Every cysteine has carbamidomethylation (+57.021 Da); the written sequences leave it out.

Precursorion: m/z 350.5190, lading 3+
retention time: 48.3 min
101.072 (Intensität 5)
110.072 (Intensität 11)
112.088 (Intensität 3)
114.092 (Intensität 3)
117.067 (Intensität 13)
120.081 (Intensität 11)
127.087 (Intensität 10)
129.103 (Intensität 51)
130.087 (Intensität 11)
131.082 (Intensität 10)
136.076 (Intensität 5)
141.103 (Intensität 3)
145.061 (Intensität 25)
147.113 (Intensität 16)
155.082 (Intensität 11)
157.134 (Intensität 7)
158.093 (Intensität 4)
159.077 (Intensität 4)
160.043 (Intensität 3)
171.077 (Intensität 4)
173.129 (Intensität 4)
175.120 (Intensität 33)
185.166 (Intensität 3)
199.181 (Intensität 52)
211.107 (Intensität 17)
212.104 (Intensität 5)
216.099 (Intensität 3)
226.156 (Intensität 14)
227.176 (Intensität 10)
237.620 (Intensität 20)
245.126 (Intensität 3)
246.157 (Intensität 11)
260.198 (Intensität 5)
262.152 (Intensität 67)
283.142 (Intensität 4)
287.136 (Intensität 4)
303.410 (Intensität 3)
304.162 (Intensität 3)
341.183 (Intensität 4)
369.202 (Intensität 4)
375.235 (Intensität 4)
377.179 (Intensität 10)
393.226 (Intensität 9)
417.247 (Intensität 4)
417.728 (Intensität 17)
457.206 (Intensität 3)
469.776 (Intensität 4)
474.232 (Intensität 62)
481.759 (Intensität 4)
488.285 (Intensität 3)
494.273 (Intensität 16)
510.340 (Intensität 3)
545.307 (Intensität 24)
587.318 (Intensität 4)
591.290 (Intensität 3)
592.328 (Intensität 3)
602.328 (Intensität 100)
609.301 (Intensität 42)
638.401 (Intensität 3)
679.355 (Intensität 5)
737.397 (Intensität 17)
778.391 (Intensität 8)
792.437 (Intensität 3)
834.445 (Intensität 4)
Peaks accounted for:
- 112.088: imm. R-NH3
- 117.067: a2
- 120.081: imm. F
- 145.061: b2
- 158.093: y1-NH3
- 175.120: y1
- 216.099: b3
- 246.157: y2
- 341.183: internal PKD
- 369.202: y6²⁺
- 393.226: y3
- 417.728: y7²⁺
- 481.759: y9²⁺
- 494.273: y4
- 591.290: y5-H2O
- 609.301: y5
- 737.397: y6
- 834.445: y7
Proposed sequence: SGAPKDTFAR (prob. 99%)
Chemical formula: C45H72N14O15
Precursor error: +4.8 ppm
Protein match: Electron transfer flavoprotein-ubiquinone oxidoreductase (Etf-QO, Q7JWF1)
Location: 213-222
Taxon: Drosophila melanogaster

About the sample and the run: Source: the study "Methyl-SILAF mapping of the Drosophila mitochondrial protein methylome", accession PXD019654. The sample was taken from Drosophila melanogaster. The protein sample was treated with trypsin for digestion. MS2 fragmentation method: HCD.